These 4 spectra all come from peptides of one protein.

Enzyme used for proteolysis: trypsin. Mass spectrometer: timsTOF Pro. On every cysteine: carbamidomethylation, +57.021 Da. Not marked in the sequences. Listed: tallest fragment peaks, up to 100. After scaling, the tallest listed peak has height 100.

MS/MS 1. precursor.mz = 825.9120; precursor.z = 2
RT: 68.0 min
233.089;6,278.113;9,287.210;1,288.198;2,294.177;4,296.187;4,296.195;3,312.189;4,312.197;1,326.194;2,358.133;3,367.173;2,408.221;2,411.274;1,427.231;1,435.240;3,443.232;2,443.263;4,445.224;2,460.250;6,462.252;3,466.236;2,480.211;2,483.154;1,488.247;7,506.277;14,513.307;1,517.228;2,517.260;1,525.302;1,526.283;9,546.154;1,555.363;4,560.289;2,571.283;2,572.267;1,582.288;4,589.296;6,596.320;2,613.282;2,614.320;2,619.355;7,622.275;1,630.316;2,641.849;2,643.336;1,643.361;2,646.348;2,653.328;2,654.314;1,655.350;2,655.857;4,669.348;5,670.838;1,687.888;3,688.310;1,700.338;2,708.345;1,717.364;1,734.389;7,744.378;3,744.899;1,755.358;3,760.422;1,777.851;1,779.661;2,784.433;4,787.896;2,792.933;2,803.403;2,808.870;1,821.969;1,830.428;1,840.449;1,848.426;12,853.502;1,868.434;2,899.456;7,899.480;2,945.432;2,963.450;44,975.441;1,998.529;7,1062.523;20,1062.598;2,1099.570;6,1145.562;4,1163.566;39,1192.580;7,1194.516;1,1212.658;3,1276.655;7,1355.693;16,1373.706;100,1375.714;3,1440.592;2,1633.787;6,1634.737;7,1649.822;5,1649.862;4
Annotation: [(288.198, "y2"), (435.240, "y3"), (506.277, "y4"), (619.355, "y5"), (734.389, "y6"), (848.426, "y7"), (963.450, "y8"), (1062.523, "y9"), (1163.566, "y10"), (582.288, "y10++"), (1276.655, "y11"), (1373.706, "y12"), (744.378, "y13++"), (278.113, "b2"), (488.247, "b4"), (589.296, "b5"), (803.403, "b7"), (1145.562, "b10"), (555.363, "y5-CH4SO"), (717.364, "y6-NH3"), (784.433, "y7-CH4SO"), (830.428, "y7-H2O"), (899.456, "y8-CH4SO"), (945.432, "y8-H2O"), (998.529, "y9-CH4SO"), (1099.570, "y10-CH4SO"), (1212.658, "y11-CH4SO"), (630.316, "y11-NH3++"), (1355.693, "y12-H2O"), (358.133, "b3-NH3"), (571.283, "b5-H2O"), (572.267, "b5-NH3"), (312.189, "int. PIT"), (526.283, "int. PITVD")]
Top candidate: YNPITVDNDIAM[Oxidation]LR
Match confidence: 99%

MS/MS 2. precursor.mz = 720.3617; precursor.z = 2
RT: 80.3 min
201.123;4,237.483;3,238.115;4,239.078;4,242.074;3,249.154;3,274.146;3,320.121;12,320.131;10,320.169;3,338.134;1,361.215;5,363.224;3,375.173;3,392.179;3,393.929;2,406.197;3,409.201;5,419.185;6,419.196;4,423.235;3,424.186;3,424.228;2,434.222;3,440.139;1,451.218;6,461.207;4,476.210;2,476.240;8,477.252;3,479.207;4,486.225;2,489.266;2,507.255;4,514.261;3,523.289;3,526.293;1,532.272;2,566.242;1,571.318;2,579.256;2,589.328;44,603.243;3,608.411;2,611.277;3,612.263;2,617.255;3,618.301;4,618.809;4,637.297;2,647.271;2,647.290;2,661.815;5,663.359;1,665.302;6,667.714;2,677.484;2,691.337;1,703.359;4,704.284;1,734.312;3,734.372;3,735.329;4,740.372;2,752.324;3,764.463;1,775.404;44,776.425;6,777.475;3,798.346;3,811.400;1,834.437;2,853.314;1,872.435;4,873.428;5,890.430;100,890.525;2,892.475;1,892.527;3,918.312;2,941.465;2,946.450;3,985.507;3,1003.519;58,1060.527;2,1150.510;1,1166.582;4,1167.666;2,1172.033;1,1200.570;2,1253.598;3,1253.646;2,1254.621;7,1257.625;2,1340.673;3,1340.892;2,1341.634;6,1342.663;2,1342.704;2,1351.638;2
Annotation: [(361.215, "y3"), (476.240, "y4"), (589.328, "y5"), (775.404, "y6"), (890.430, "y7"), (1003.519, "y8"), (1166.582, "y9"), (1253.598, "y10"), (1340.673, "y11"), (665.302, "b6"), (571.318, "y5-H2O"), (872.435, "y7-H2O"), (985.507, "y8-H2O"), (618.301, "y10-H2O++"), (618.809, "y10-NH3++"), (661.815, "y11-H2O++"), (419.196, "b4-H2O"), (532.272, "b5-H2O"), (647.290, "b6-H2O"), (946.450, "b8-H2O"), (320.121, "int. SSY-H2O"), (338.134, "int. SSY"), (392.179, "int. YLD"), (451.218, "int. SSYL"), (479.207, "int. SYLD")]
Top candidate: VSSYLDWIDSVR
Match confidence: 99%

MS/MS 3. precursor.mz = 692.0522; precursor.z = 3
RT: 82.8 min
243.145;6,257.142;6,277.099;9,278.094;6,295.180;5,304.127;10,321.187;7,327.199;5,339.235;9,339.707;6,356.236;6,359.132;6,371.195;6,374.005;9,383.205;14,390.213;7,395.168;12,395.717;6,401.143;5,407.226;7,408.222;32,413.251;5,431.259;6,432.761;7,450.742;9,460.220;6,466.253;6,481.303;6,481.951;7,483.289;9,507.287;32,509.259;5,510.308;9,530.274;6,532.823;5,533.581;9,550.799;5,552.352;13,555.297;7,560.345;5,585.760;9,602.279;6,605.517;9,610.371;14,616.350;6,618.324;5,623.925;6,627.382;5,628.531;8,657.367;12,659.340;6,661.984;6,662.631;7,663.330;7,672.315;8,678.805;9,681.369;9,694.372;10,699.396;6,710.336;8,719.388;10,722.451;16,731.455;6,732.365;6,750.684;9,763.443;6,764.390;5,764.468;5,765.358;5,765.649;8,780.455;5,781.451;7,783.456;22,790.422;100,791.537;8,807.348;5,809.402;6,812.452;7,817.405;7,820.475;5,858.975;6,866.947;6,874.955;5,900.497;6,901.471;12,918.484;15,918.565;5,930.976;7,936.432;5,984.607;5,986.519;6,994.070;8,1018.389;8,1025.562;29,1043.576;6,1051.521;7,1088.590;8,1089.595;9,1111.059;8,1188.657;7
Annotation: [(408.222, "y4"), (507.287, "y5"), (790.422, "y7"), (395.717, "y7++"), (918.484, "y8"), (1088.590, "y10"), (699.396, "y13++"), (763.443, "y14++"), (820.475, "y15++"), (994.070, "y18++"), (1043.576, "b10"), (243.145, "y3-H2O"), (390.213, "y4-H2O"), (901.471, "y8-NH3"), (304.127, "b3-H2O"), (659.340, "b6-H2O"), (1025.562, "b10-H2O"), (339.235, "int. KPL"), (383.205, "int. PWV"), (530.274, "int. PWVF"), (1089.595, "y10 13C")]
Top candidate: SSFINKPLVGLQPWVFGGK
Match confidence: 99%

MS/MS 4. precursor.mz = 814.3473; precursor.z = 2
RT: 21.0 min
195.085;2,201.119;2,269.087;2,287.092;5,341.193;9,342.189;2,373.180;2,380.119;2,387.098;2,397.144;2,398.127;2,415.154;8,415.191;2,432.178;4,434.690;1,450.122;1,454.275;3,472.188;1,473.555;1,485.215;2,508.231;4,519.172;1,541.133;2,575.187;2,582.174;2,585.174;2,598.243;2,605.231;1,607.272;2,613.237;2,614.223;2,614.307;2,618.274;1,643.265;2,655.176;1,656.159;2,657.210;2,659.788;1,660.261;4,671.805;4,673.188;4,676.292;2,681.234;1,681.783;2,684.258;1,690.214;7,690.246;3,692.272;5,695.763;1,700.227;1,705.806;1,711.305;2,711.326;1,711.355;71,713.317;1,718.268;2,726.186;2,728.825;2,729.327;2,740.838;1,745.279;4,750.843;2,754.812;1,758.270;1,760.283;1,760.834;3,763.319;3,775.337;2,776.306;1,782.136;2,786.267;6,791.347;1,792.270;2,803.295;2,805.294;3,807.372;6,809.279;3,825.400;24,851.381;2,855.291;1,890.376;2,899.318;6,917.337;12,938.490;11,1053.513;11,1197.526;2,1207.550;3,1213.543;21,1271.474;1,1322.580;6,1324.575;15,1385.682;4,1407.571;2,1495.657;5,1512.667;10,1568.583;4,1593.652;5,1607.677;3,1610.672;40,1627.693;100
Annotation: [(341.193, "y3"), (454.275, "y4"), (614.307, "y5"), (711.355, "y6"), (825.400, "y7"), (938.490, "y8"), (1053.513, "y9"), (1213.543, "y10"), (607.272, "y10++"), (1512.667, "y13"), (415.154, "b4"), (575.187, "b5"), (690.214, "b6"), (803.295, "b7"), (917.337, "b8"), (1324.575, "y11-NH3"), (1495.657, "y13-NH3"), (269.087, "b3-H2O"), (397.144, "b4-H2O"), (398.127, "b4-NH3"), (673.188, "b6-NH3"), (786.267, "b7-NH3"), (899.318, "b8-H2O"), (1627.693, "p"), (485.215, "int. LNPC"), (508.231, "int. PCIH")]
Top candidate: DGNQCDLNPCIHGK
Match confidence: 99%

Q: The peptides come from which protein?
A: Vitamin K-dependent protein C (LOC113114990, A0A6P6QXG0, Carassius auratus).

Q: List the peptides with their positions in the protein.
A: DGNQCDLNPCIHGK (86-99), SSFINKPLVGLQPWVFGGK (182-200), YNPITVDNDIAMLR (275-288), VSSYLDWIDSVR (417-428).

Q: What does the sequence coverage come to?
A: They cover 59 of 434 residues (14%).